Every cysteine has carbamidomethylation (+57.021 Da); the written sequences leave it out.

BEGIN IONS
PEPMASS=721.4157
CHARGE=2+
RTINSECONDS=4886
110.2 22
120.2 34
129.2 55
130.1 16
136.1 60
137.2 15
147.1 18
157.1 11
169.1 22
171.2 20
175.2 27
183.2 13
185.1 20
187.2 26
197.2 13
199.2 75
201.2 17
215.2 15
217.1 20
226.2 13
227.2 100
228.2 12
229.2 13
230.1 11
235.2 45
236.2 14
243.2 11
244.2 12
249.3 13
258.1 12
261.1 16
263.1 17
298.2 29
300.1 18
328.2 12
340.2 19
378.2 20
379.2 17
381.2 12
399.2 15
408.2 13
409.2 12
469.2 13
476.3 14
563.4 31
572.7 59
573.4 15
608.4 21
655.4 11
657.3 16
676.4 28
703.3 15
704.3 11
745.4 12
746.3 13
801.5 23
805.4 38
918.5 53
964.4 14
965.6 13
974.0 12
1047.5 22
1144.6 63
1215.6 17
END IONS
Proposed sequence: LLAPEIELSLSTR
How sure: 99%
Lower-ranked matches: nothing close
Modified residues: none
Chemical formula: C64H112N16O21
Precursor error: -1.3 ppm
Share of listed intensity explained: 41%
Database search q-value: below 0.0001
Neutral mass: 1440.817 Da
Order taken from the database: L10-T12
Annotation:
y(1) 175.2
y(4) 476.3
y(5) 563.4
y(6) 676.4
y(7) 805.4
y(8) 918.5
y(9) 1047.5
y(10) 1144.6
y(10)++ 572.7
y(11) 1215.6
y(11)++ 608.4
b(2) 227.2
b(3) 298.2
y(1)-H2O 157.1
y(2)-H2O 258.1
a(2) 199.2

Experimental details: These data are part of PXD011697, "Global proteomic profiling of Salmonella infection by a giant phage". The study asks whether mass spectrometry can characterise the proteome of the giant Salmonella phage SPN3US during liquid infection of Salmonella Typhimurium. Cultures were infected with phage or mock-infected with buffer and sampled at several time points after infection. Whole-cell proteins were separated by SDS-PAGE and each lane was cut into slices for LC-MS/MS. The sample: organism: Salmonella enterica serovar Typhimurium; material: cells; medium: M9CA medium with glucose. Proteins were digested with trypsin. Spectra from Orbitrap Fusion Lumos. Low-resolution MS/MS; allow 0.5 m/z on fragment masses.